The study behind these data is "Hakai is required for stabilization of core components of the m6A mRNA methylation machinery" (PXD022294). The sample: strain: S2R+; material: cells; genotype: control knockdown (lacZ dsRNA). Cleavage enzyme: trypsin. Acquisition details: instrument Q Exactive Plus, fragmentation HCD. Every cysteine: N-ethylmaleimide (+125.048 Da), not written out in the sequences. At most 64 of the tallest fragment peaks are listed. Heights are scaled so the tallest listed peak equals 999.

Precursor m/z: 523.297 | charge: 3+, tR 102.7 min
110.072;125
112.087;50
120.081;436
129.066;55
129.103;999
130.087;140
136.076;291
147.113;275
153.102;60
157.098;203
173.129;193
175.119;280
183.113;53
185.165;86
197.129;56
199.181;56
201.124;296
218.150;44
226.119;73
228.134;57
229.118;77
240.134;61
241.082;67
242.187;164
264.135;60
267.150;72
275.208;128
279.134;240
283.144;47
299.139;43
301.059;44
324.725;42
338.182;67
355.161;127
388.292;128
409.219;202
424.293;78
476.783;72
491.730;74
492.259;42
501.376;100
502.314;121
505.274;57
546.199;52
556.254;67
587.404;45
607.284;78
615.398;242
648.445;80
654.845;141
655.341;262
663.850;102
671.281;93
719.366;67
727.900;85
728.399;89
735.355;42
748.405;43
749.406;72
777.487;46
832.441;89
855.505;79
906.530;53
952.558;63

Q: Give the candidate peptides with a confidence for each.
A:
* LKQYEEEFLLKK - 99%

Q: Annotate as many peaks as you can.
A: 129.103 = y1-H2O, 120.081 = imm. F, 136.076 = imm. Y, 147.113 = y1, 655.341 = y10-NH3²⁺, 242.187 = b2, 654.845 = y10-H2O²⁺, 130.087 = y1-NH3, 388.292 = y3, 275.208 = y2, 663.850 = y10²⁺, 501.376 = y4, 728.399 = y11²⁺ isotope, 727.900 = y11²⁺, 648.445 = y5, 906.530 = y7, 777.487 = y6, 324.725 = y5²⁺
Likely interfering peptide: RVFVLPPLKQQNK [z=3] - 502.314 = b4, 615.398 = b5, 855.505 = y7, 952.558 = y8